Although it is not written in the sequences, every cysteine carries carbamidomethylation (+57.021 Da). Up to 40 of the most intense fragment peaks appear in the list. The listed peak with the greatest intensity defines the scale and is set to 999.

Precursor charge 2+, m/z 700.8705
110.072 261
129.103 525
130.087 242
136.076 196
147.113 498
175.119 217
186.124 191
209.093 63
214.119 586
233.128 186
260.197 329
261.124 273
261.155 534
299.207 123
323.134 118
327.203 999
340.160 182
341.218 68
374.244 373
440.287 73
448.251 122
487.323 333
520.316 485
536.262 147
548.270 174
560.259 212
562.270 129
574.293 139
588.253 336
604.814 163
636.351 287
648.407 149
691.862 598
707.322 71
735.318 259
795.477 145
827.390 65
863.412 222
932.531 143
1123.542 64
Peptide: EPNQHFKPYLK
How sure: 0.99
PTMs: none
Calculated mass: 1399.7248 Da
Bonds covered: 7 of 10
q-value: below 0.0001
Taxon: Homo sapiens
Neutral mass: 1399.726 Da
Order not fixed by the main ion series: P2-Q4, P8-Y9
Annotated peaks:
  110.072 H immonium
  129.103 y1-H2O
  130.087 y1-NH3
  136.076 Y immonium
  147.113 y1
  209.093 b2-H2O
  233.128 int PY-CO
  260.197 y2
  261.124 int PY
  323.134 b3-H2O
  340.160 int PNQ
  520.316 y4
  562.270 b9-H2O(2+)
  588.253 b5-H2O
  636.351 y10(2+)
  648.407 y5
  691.862 p-H2O(2+)
  735.318 b6-H2O
  795.477 y6
  863.412 b7-H2O
  932.531 y7
  1123.542 b9-H2O

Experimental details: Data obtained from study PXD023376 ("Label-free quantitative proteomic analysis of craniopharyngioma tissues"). Sample source (organism): Homo sapiens. Sample details: material: tumor tissue; clinical group: adamantinomatous craniopharyngioma. Proteolysis: trypsin. Instrument: Q Exactive Plus; fragmentation: HCD.